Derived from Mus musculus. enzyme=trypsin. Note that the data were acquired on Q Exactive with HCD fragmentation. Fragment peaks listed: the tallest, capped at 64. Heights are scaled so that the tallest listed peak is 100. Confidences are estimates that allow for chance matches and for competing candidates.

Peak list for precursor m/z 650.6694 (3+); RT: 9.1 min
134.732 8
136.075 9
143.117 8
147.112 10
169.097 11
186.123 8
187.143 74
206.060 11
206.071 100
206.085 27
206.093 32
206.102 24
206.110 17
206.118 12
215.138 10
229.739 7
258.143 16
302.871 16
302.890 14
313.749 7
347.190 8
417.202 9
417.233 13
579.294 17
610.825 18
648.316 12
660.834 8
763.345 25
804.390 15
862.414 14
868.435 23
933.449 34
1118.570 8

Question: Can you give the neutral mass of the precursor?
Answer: By the relation M = (m/z − 1.00728) × 3, M is 1948.986 Da.

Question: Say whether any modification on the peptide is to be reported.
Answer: Yes, as follows: carbamidomethylation on K9.

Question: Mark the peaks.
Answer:
ion	m/z
a2	187.143
y9	933.449
y7	763.345
y16++	868.435
y16+++	579.294
y2-H2O	258.143
y15++	804.390
y8	862.414
y6	648.316
y1	147.112
b2	215.138
y12++	660.834
int KG	186.123
y3	347.190
y10	1118.570

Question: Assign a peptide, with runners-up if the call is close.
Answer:
1) TLKGETTTK[Carbamidomethyl]AVDAETAEK, strong